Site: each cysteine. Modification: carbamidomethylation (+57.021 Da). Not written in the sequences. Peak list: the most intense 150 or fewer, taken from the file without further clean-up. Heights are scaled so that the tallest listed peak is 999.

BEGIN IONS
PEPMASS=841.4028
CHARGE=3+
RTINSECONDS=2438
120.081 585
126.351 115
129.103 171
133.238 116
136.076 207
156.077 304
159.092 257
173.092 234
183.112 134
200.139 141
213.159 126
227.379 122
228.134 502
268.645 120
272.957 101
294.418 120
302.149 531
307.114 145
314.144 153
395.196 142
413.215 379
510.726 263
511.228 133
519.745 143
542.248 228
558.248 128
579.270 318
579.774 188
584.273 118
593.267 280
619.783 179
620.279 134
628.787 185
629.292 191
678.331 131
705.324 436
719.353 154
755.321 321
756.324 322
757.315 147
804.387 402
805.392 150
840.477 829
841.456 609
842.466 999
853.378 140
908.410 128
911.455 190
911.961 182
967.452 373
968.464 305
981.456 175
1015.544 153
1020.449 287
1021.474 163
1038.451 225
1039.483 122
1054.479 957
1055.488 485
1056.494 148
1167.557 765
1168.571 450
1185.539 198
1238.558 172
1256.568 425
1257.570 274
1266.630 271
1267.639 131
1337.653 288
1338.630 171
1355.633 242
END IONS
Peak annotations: 120.081: F immonium, 129.103: y1-H2O, 136.076: Y immonium, 173.092: a2, 213.159: VL internal, 395.196: y3-H2O, 413.215: y3, 510.726: b10-H2O++, 511.228: b10-H2O++ iso1, 542.248: y4, 558.248: b5, 584.273: b11-H2O++, 593.267: b11++, 619.783: b12-H2O++, 620.279: b12-H2O++ iso1, 628.787: b12++, 629.292: b12++ iso1, 678.331: b13++, 705.324: y5, 804.387: y6, 805.392: y6 iso1, 853.378: b8, 967.452: y7, 968.464: y7 iso1, 981.456: b9, 1020.449: b10-H2O, 1038.451: b10, 1054.479: y8, 1055.488: y8 iso1, 1056.494: y8 iso2, 1167.557: y9, 1168.571: y9 iso1, 1185.539: b11, 1238.558: b12-H2O, 1256.568: b12, 1257.570: b12 iso1, 1266.630: y10, 1267.639: y10 iso1, 1337.653: y11, 1338.630: b13-NH3, 1355.633: b13
Candidates:
* EATQQHGTQGFAVLSYVYEHEK (0.99)
Modified residues: none; Share of listed intensity explained: 59%; Bonds covered: 13 of 21; Observed mass: 2521.187 Da; Peptide ends: one end was not made by the enzyme

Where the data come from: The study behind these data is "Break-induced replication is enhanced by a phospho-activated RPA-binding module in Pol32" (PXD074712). Species in the dataset: Escherichia coli and Saccharomyces cerevisiae. Sample conditions: material: recombinant Trx-Pol32 RBM (aa 248-264) fusion protein expressed in E. coli; treatment: in vitro kinase reaction with TAP-tagged Rim11. The enzyme used for digestion was trypsin. How were the spectra acquired? On Orbitrap Exploris 480, using HCD.